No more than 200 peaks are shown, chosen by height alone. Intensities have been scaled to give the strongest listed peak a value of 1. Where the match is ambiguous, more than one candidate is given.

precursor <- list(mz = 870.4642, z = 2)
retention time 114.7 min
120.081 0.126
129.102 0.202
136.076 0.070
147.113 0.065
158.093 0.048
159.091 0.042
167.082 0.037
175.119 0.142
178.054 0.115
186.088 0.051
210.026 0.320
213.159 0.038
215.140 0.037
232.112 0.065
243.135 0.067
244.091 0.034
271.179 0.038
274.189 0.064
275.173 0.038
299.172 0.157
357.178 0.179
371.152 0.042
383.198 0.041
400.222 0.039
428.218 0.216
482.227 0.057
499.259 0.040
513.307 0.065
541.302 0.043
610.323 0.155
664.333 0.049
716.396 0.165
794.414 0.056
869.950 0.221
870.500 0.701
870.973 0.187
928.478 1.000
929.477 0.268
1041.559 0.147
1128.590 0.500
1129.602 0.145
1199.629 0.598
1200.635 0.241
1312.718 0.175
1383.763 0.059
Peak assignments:
  158.093 y1-NH3
  175.119 y1
  186.088 internal-NA
  215.140 a2
  243.135 b2
  274.189 y2
  299.172 internal-NAL
  357.178 b3
  400.222 a4
  428.218 b4
  513.307 a5
  541.302 b5
  716.396 y6
  928.478 y8
  929.477 y8 isotope
  1041.559 y9
  1128.590 y10
  1129.602 y10 isotope
  1199.629 y11
  1200.635 y11 isotope
  1312.718 y12
  1383.763 y13
Call: LENALASLPDIEAEVR (high, 99%)
PTMs: none
Molecular formula: C75H126N20O27
Theoretical neutral mass: 1738.9101 Da
Error: +2.1 ppm
Share of listed intensity explained: 62%
Neutral mass: 1738.914 Da
Residues the ladder does not order: L1-E2, P9-D10, I11-E14

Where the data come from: Peptides were produced with trypsin as the protease. The measurements were made on Q Exactive.